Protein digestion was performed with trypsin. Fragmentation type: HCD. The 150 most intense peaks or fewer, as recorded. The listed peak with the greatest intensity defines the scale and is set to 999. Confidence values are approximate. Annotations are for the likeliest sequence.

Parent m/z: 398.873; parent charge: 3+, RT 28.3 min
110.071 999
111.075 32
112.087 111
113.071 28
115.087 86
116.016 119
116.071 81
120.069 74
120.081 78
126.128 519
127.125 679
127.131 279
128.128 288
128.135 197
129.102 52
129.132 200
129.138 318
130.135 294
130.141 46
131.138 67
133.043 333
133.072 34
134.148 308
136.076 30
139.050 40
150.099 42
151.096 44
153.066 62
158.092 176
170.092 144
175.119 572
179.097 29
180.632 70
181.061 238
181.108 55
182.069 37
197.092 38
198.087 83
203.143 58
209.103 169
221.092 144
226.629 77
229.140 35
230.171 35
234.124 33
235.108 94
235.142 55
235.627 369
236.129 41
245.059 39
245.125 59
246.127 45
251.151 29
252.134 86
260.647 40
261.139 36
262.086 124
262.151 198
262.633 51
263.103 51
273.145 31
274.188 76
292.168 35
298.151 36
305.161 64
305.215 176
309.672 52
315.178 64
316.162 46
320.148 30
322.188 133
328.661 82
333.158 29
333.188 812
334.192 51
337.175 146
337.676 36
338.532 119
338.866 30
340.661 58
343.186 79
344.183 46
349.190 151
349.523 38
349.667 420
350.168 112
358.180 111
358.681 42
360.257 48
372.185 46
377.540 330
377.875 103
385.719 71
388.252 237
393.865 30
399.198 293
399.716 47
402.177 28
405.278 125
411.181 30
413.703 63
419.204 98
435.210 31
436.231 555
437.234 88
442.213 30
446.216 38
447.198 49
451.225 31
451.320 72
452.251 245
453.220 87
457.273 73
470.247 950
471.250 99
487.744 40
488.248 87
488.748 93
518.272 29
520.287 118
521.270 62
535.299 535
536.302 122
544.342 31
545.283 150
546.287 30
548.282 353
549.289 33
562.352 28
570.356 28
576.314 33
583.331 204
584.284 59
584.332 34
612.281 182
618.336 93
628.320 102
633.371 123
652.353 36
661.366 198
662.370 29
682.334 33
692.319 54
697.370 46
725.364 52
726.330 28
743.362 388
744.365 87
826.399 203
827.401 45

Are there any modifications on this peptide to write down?
Yes. To be listed: a TMTpro tag on the N-terminus, oxidation on M1 and carbamidomethylation on C2.

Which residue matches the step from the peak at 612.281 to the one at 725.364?
gap=113.083; residue=leucine or isoleucine (L/I); residue mass=113.084

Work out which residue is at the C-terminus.
Arginine, i.e. R.

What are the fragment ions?
mz,ion
110.07,Imm-H
470.25,y4
333.19,y3
127.13,tag reporter
175.12,y1
126.13,tag reporter
743.36,y6
235.63,y4^2
548.28,b2-64
133.04,Imm-C(cam)
377.54,precursor-64^3
129.14,tag reporter
134.15,tag reporter
130.14,tag reporter
128.13,tag reporter
127.13,tag reporter
452.25,b1
583.33,y5
129.13,tag reporter
661.37,b3-64
262.15,y2
128.14,tag reporter
612.28,b2
158.09,y1-17
305.22,intact tag
322.19,int(LHA)
112.09,Imm-R-17
377.88,precursor-64^3 M+1
471.25,y4 M+1
744.37,y6 M+1
453.22,y4-17
131.14,tag reporter
315.18,y3-18
245.13,y2-17
584.28,a2
725.36,b3
334.19,y3 M+1
372.19,y6^2
316.16,y3-17
130.14,tag reporter
697.37,a3
236.13,y4^2 M+1
292.17,y5^2
584.33,y5 M+1
549.29,b2-64 M+1
111.08,Imm-H M+1
411.18,int(C(+57.02)LH)
662.37,b3-64 M+1
726.33,y6-17

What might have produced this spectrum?
(+304.21)-M(+15.99)C(+57.02)LHASR (high, 99%)

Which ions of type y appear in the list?
y1, y2, y3, y4, y5 and y6.